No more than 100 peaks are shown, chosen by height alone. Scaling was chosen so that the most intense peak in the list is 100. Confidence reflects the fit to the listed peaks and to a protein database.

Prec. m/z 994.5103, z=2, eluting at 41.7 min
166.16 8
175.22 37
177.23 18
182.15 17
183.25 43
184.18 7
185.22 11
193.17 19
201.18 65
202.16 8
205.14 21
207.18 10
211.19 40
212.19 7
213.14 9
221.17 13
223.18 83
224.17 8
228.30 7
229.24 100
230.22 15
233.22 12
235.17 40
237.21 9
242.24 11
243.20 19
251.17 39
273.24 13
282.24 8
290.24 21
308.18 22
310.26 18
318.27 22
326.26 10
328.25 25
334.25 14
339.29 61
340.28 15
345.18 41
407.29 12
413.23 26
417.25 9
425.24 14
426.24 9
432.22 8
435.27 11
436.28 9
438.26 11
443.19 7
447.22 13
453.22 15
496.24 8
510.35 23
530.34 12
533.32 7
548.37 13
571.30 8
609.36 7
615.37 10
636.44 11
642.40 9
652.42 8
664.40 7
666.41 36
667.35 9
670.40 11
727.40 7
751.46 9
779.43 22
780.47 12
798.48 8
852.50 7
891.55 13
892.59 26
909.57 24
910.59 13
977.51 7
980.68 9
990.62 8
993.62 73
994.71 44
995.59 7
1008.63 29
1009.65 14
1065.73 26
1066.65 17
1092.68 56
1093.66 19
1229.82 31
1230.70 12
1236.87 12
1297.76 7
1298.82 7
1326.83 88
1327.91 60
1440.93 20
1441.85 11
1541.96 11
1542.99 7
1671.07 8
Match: GFIETNPHVTILGVGYDR [very likely]
Chemical formula: C90H138N24O27
Calculated monoisotopic mass: 1987.0163 Da
Protein: Hypoxia up-regulated protein 1 (LOC551763, A0A7M7R7W3)
Observed mass: 1987.006 Da
Order not fixed by the main ion series: G1-F2, V9-T10, Y16-D17
Identified fragments: y12 (1326.83), y12 13C (1327.91), y10 (1092.68), y1 (175.22), y6 (666.41), y11 (1229.82), y8 (892.59), y4 (510.35), b3 (318.27), y7 (779.43), b2 (205.14), y2 or a3 (290.24), y13 (1440.93), y10 13C (1093.66), a2 (177.23), y3 (453.22), b4 (447.22), y2-NH3 (273.24), b5 (548.37), b5-H2O (530.34), y7 13C (780.47), y11 13C (1230.70), y14 (1541.96), y13 13C (1441.85), y3-H2O (435.27), y11^2+ (615.37), y6 13C (667.35), b9-H2O (977.51), y14 13C (1542.99), y5 (609.36)

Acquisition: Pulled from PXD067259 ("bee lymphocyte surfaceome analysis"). Species: Apis mellifera. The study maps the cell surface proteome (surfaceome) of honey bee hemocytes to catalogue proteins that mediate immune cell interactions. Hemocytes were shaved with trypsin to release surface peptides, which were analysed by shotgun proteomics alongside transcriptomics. The sample: material: hemocytes; extract: cell-surface tryptic shaving peptides. Cleavage enzyme: trypsin. The instrument was Orbitrap Exploris 240, and the fragmentation method was HCD. Low-resolution MS/MS; allow 0.5 m/z on fragment masses.